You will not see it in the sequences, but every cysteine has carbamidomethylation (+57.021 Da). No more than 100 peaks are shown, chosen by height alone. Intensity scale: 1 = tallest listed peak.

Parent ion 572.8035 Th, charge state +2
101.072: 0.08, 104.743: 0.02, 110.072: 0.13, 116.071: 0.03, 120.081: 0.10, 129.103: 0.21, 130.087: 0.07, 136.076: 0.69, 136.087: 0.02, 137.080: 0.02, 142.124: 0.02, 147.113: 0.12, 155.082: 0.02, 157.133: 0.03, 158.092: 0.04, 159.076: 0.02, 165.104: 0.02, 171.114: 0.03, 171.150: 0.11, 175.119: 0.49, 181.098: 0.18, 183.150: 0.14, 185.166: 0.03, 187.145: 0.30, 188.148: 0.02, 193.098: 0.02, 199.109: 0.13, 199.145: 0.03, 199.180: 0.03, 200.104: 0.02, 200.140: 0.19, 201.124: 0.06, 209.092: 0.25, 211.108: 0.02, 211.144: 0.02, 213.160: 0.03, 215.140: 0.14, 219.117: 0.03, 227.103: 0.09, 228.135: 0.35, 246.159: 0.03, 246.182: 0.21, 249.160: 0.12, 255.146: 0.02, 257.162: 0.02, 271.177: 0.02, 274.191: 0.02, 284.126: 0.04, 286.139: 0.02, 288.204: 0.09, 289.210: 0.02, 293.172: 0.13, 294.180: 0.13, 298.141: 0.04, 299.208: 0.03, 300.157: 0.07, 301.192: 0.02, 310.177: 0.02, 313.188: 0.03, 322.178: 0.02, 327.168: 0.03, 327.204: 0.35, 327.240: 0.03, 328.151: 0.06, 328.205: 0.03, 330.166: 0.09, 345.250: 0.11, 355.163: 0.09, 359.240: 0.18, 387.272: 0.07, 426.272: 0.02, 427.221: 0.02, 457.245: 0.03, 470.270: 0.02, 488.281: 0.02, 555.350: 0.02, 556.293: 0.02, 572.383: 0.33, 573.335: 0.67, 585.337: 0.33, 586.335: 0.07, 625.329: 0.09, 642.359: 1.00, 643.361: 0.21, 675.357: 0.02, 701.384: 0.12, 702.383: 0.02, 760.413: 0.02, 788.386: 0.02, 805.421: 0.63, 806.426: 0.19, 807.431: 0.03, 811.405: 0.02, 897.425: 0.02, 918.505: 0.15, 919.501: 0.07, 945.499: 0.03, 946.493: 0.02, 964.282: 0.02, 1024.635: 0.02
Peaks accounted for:
y6+	642.359
imm(Y)	136.076
y7+	805.421
y1+	175.119
y5+	585.337
b2-H2O+	209.092
y6+ M+1	643.361
y7+ M+1	806.426
y3+	359.240
y8+	918.505
internal PI-CO	183.150
a2+	199.109
y5++	293.172
y6-NH3+	625.329
y2+	288.204
internal GPEA	355.163
b2+	227.103
y8+ M+1	919.501
y5+ M+1	586.335
y1-NH3+	158.092
internal PEA	298.141
internal GPE	284.126
y7+ M+2	807.431
y2-NH3+	271.177
internal PI	211.144
y4-H2O+	470.270
b3-H2O+	322.178
internal GP	155.082
y4+	488.281
y2+ M+1	289.210
imm(Y) M+1	137.080
Interpretation: EPIYGPEAIR (99%)
Theoretical neutral mass: 1143.5924 Da | Matched intensity: 50% | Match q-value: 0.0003 | Protein: Ceramide-binding protein svf-1 (svf-1, Q7RX39) | Species: Neurospora crassa | Neutral mass: 1143.592 Da | Residues the ladder does not order: E1-P2

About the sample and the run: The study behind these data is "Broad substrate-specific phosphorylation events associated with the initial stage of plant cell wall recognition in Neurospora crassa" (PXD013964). Species of origin: Neurospora crassa. Peptides were generated by digestion with trypsin. These spectra were measured on Q Exactive.